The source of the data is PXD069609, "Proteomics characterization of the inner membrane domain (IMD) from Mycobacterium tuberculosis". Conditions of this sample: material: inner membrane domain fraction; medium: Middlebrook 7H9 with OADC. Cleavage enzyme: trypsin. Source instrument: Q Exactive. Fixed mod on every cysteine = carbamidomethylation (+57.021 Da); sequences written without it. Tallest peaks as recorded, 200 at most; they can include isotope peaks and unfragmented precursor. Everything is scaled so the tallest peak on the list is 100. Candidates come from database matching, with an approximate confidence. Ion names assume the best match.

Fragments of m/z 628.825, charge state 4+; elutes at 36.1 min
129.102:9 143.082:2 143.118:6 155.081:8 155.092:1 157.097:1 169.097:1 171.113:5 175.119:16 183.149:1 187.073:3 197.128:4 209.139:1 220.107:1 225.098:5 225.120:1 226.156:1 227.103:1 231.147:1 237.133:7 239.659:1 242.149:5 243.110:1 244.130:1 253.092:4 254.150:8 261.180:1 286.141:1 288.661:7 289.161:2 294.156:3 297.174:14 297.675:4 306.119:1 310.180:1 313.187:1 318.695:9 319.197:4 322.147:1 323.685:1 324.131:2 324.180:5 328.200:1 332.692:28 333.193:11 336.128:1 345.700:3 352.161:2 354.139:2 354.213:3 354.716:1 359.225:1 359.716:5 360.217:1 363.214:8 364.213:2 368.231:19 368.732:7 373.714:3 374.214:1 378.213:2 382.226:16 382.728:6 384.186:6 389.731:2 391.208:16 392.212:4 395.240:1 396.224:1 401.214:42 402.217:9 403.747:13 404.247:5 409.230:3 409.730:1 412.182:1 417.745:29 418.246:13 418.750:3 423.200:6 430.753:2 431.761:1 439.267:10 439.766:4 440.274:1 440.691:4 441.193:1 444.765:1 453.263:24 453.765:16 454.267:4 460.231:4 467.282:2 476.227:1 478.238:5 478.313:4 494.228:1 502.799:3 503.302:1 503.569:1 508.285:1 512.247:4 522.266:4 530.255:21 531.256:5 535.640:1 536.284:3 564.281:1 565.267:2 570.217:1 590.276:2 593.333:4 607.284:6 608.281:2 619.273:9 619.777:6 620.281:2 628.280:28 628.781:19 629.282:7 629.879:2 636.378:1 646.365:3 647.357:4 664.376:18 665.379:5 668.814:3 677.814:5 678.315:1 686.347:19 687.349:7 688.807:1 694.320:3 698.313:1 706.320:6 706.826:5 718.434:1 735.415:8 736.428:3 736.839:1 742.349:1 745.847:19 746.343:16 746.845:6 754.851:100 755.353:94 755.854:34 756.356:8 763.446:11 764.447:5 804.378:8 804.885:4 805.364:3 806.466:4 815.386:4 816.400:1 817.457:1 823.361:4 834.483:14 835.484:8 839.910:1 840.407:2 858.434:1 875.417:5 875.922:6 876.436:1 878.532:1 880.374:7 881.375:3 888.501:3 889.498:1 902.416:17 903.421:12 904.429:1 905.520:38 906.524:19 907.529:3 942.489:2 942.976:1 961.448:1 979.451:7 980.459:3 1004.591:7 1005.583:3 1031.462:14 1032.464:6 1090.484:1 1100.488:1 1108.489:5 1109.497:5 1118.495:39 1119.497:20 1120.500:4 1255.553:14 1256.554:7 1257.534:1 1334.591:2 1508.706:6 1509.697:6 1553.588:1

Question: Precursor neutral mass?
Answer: 2511.271 Da = 4 × (m/z − 1.00728).

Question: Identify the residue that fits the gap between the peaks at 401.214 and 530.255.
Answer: It works out to 129.041, which fits glutamate (E) (residue mass 129.043).

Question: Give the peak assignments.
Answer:
- 175.119: y1 +R
- 401.214: y3 +PE
- 530.255: y4 +E
- 686.347: y6 +GV
- 815.386: y7 +E
- 902.416: y8 +S
- 1031.462: y9 +E
- 1118.495: y10 +S
- 1255.553: y11 +H
- 677.814: y12(2+) +V
- 706.320: y13(2+) +G
- 1508.706: y14 +P
- 754.851: y14(2+)
- 503.569: y14(3+)
- 804.378: y15(2+) +V
- 839.910: y16(2+) +A
- 875.417: y17(2+) +A
- 478.313: b4
- 239.659: b4(2+)
- 297.174: b5(2+) +D
- 664.376: b6 +A
- 332.692: b6(2+)
- 763.446: b7 +V
- 382.226: b7(2+)
- 834.483: b8 +A
- 417.745: b8(2+)
- 905.520: b9 +A
- 453.263: b9(2+)
- 1004.591: b10 +V
- 502.799: b10(2+)
- 942.489: b19(2+)
- 384.186: y3-NH3
- 512.247: y4-H2O
- 1100.488: y10-H2O
- 619.273: y11-H2O(2+)
- 668.814: y12-H2O(2+)
- 745.847: y14-H2O(2+)
- 231.147: b4-NH3(2+)
- 288.661: b5-NH3(2+)
- 646.365: b6-H2O
- 323.685: b6-H2O(2+)
- 324.180: b6-NH3(2+)
- 373.714: b7-NH3(2+)
- 817.457: b8-NH3
- 409.230: b8-NH3(2+)
- 888.501: b9-NH3
- 636.378: a6
- 129.102: internal GV-CO
- 143.082: internal AA
- 143.118: internal AV-CO
- 155.081: internal PG
- 157.097: internal GV
- 171.113: internal AV
- 187.073: internal DA
- 197.128: internal VP
- 209.139: internal VH-CO
- 225.098: internal HS
- 227.103: internal EP
- 237.133: internal VH
- 242.149: internal AVA
- 253.092: internal HD
- 254.150: internal VPG
- 286.141: internal DAV
- 294.156: internal GVH
- 313.187: internal AVAA
- 324.131: internal HDA
- 336.128: internal HSE-H2O
- 352.161: internal VHD
- 354.139: internal HSE
- 391.208: internal PGVH
- 423.200: internal VHDA
- 478.238: internal PGVHS
- 607.284: internal PGVHSE
- 289.161: b5-NH3(2+) isotope
- 297.675: b5(2+) isotope
- 333.193: b6(2+) isotope
- 374.214: b7-NH3(2+) isotope
- 382.728: b7(2+) isotope
- 392.212: internal PGVH isotope
- 402.217: y3 isotope
- 409.730: b8-NH3(2+) isotope
- 418.246: b8(2+) isotope
- 418.750: b8(2+) 2nd isotope
- 453.765: b9(2+) isotope
- 454.267: b9(2+) 2nd isotope
- 503.302: b10(2+) isotope
- 531.256: y4 isotope
- 608.281: internal PGVHSE isotope
- 619.777: y11-H2O(2+) isotope
- 620.281: y11-H2O(2+) 2nd isotope
- 665.379: b6 isotope
- 678.315: y12(2+) isotope
- 687.349: y6 isotope
- 706.826: y13(2+) isotope
- 746.343: y14-H2O(2+) isotope
- 746.845: y14-H2O(2+) 2nd isotope
- 755.353: y14(2+) isotope
- 755.854: y14(2+) 2nd isotope
- 756.356: y14(2+) 3rd isotope
- 764.447: b7 isotope
- 804.885: y15(2+) isotope
- 816.400: y7 isotope
- 835.484: b8 isotope
- 840.407: y16(2+) isotope
- 875.922: y17(2+) isotope
- 876.436: y17(2+) 2nd isotope
- 889.498: b9-NH3 isotope
- 903.421: y8 isotope
- 904.429: y8 2nd isotope
- 906.524: b9 isotope
- 907.529: b9 2nd isotope
- 942.976: b19(2+) isotope
- 1005.583: b10 isotope
- 1032.464: y9 isotope
- 1119.497: y10 isotope
- 1120.500: y10 2nd isotope
- 1256.554: y11 isotope
- 1509.697: y14 isotope

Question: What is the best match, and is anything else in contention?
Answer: KIVHDAVAAVPGVHSESEGVEPER (99%)

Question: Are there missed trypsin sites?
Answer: 1, located after K1.

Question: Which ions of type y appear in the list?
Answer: y1, y3, y4, y6, y7, y8, y9, y10, y11, y12, y13, y14, y15, y16 and y17.

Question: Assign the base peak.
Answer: What appears at m/z 754.851 is y14(2+), namely the last 14 residues (PGVHSESEGVEPER), charge 2+.

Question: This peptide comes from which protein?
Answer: R3H domain protein (CAB90_04398, A0A2I7WE16), residues 157 to 180; the same sequence is also encoded elsewhere (other genes: 2).